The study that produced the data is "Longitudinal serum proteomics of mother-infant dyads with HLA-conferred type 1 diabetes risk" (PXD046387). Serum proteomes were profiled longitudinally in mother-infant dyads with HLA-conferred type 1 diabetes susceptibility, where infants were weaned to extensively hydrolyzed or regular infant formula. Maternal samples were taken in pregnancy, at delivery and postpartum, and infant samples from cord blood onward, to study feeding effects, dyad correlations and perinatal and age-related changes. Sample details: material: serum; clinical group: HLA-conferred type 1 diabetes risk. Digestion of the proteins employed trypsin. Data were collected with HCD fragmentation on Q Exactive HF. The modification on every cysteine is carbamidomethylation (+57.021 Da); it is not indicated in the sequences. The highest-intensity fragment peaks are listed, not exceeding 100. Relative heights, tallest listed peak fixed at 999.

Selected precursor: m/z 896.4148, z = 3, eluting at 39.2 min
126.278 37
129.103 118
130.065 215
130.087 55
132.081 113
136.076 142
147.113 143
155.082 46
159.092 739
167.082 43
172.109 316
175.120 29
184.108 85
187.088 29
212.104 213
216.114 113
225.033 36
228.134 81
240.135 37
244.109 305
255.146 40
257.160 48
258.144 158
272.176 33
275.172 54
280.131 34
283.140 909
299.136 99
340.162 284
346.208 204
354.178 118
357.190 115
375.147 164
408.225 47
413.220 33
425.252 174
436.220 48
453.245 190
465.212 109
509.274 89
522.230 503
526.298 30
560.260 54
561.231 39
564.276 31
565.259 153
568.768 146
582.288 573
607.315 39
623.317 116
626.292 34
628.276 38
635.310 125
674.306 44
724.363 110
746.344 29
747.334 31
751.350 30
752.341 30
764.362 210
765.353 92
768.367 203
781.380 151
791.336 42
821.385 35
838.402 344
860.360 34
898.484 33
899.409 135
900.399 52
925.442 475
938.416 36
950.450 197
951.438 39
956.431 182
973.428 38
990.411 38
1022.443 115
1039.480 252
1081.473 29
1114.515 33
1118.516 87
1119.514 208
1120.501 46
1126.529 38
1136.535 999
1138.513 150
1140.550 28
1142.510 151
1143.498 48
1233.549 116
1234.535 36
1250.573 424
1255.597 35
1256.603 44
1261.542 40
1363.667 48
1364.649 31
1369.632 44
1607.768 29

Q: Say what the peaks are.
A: 147.113 -> y1+ +K, 275.172 -> y2+ +Q, 346.208 -> y3+ +A, 509.274 -> y4+ +Y, 623.317 -> y5+ +N, 724.363 -> y6+ +T, 781.380 -> y7+ +G, 838.402 -> y8+ +G, 925.442 -> y9+ +S, 1039.480 -> y10+ +N, 1136.535 -> y11+ +P, 568.768 -> y11++, 1250.573 -> y12+ +N, 1363.667 -> y13+ +I, 280.131 -> b3+ +(pyro)-QAP, 465.212 -> b5+ +GQ, 522.230 -> b6+ +G, 635.310 -> b7+ +L, 764.362 -> b8+ +E, 950.450 -> b9+ +W, 1081.473 -> b10+ +M, 1138.513 -> b11+ +G, 129.103 -> y1-H2O+, 130.087 -> y1-NH3+, 257.160 -> y2-H2O+, 258.144 -> y2-NH3+, 354.178 -> y6-NH3++, 821.385 -> y8-NH3+, 1022.443 -> y10-NH3+, 1118.516 -> y11-H2O+, 1119.514 -> y11-NH3+, 560.260 -> y11-NH3++, 1233.549 -> y12-NH3+, 746.344 -> b8-H2O+, 747.334 -> b8-NH3+, 1120.501 -> b11-H2O+, 155.082 -> a2+, 184.108 -> int(NP-CO), 212.104 -> int(NP), 216.114 -> int(GW-CO), 228.134 -> int(IN), 244.109 -> int(GW), 283.140 -> int(PGQ), 299.136 -> int(PNS), 340.162 -> int(PGQG), 357.190 -> int(GWI), 375.147 -> int(WMG), 453.245 -> int(PGQGL), 561.231 -> int(WMGW), 582.288 -> int(PGQGLE), 136.076 -> immonium Y, 159.092 -> immonium W

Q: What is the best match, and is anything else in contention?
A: (pyro)-QAPGQGLEWMGWINPNSGGTNYAQK
Confidence: 0.99

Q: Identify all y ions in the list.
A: y1, y2, y3, y4, y5, y6, y7, y8, y9, y10, y11, y12 and y13.